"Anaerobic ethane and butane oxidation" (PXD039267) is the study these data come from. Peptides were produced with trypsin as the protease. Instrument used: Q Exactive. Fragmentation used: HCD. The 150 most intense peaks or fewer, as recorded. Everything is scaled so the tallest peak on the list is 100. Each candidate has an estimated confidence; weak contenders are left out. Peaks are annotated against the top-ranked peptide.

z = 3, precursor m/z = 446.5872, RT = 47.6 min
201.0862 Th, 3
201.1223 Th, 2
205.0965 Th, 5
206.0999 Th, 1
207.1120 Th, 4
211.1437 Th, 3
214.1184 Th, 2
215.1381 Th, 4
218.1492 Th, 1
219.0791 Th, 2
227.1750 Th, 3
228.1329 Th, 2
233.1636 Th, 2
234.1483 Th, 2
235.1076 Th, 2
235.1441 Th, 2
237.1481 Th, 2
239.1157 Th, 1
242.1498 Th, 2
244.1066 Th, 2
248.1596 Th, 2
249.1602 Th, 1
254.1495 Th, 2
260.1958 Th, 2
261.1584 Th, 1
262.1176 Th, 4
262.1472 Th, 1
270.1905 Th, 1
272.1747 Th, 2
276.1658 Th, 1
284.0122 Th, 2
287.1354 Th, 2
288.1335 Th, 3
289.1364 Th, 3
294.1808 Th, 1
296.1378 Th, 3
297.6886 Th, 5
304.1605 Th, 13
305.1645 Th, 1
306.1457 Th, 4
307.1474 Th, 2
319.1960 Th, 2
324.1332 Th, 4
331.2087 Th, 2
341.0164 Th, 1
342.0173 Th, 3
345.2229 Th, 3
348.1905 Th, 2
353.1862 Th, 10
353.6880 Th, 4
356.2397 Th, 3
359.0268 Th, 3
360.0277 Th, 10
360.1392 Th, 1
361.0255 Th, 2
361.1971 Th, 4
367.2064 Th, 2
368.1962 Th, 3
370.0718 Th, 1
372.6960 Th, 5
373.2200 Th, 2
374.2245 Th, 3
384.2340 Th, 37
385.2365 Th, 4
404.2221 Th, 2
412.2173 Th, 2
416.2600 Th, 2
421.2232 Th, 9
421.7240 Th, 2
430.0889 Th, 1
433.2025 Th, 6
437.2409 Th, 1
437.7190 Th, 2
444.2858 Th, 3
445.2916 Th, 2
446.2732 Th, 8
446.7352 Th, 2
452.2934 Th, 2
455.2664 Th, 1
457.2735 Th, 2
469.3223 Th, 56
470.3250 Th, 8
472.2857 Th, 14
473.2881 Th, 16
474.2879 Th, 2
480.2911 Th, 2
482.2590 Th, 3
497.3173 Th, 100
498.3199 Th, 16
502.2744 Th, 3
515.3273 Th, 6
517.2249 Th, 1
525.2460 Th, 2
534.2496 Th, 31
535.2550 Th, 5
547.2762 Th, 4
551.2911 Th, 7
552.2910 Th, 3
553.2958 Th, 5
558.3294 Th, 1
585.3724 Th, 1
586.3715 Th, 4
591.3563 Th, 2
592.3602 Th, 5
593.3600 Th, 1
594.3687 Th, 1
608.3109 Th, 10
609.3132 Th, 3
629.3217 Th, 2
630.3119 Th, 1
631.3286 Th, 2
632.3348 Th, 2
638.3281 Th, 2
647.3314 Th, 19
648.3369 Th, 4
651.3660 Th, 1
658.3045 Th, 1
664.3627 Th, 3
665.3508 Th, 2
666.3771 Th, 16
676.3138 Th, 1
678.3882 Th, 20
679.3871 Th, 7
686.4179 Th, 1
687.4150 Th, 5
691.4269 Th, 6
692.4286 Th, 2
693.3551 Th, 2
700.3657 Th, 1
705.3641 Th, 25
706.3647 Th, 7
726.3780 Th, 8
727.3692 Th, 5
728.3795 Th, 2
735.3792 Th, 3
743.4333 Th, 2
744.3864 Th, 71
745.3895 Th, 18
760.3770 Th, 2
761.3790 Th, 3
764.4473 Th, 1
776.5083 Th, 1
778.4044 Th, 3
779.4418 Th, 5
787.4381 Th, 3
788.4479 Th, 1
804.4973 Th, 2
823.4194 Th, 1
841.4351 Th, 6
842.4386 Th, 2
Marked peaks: 304.1605 y(2) +ER | 433.2025 y(3) +E | 534.2496 y(4) +T | 647.3314 y(5) +L | 744.3864 y(6) +P | 372.6960 y(6)++ | 841.4351 y(7) +P | 421.2232 y(7)++ | 270.1905 b(2) +RL | 384.2340 b(3) +N | 497.3173 b(4) +L | 297.6886 b(5)++ +P | 691.4269 b(6) +P | 287.1354 y(2)-NH3 | 517.2249 y(4)-NH3 | 629.3217 y(5)-H2O | 630.3119 y(5)-NH3 | 726.3780 y(6)-H2O | 412.2173 y(7)-H2O++ | 367.2064 b(3)-NH3 | 480.2911 b(4)-NH3 | 356.2397 a(3) | 469.3223 a(4) | 211.1437 int(LP) | 215.1381 int(LT) | 228.1329 int(LN) | 360.1392 int(TEE) | 305.1645 y(2) isotope | 385.2365 b(3) isotope | 421.7240 y(7)++ isotope | 470.3250 a(4) isotope | 498.3199 b(4) isotope | 535.2550 y(4) isotope | 648.3369 y(5) isotope | 692.4286 b(6) isotope | 745.3895 y(6) isotope | 842.4386 y(7) isotope
Possible peptides:
#1 RLNLPPLTEER | almost certain, 99%
PTMs: none
Molecular formula: C58H100N18O18
Monoisotopic mass: 1336.7463 Da
Bond coverage: 8 of 10
Residues the ladder does not order: R1-L2, E10-R11